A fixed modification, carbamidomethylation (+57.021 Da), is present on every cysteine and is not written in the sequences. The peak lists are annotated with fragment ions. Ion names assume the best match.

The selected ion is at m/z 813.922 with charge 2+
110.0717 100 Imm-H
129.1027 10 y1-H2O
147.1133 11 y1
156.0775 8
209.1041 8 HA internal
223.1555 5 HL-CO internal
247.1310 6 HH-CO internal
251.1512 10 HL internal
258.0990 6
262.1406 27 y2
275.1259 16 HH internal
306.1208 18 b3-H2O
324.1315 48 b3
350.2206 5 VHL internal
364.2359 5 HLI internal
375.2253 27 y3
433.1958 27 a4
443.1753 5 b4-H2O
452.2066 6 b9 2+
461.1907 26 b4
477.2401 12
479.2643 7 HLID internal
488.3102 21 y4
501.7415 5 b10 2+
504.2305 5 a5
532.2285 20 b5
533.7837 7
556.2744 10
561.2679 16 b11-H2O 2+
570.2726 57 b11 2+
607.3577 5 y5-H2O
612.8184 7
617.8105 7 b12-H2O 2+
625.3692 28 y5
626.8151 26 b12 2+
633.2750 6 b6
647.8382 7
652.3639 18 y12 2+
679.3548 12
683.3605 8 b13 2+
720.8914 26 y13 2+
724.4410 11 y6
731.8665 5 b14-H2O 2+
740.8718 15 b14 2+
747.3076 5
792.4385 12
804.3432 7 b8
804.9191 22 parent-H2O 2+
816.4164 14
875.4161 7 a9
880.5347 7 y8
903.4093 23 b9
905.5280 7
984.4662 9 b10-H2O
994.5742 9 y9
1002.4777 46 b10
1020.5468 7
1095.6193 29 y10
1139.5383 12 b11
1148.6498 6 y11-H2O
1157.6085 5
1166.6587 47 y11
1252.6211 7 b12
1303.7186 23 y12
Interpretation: ADHHATNGVVHLIDK (prob. 0.99)
PTMs: none
Elemental formula: C70H111N23O22
Intensity explained: 88%
Backbone bonds with an ion: 13 of 14
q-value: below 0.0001
From protein: Transforming growth factor-beta-induced protein ig-h3 (TGFBI, Q15582)
Position in protein: 220-234
Measured neutral mass: 1625.829 Da
Residues the ladder does not order: A1-D2

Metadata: The biological material was derived from Homo sapiens. Sample details: material: integrin adhesion complexes from keratinocytes; time: 72 h culture; extract: DTBP-crosslinked integrin adhesion complex isolation, in-gel trypsin digestion. The protease used was trypsin. Acquired on Q Exactive HF.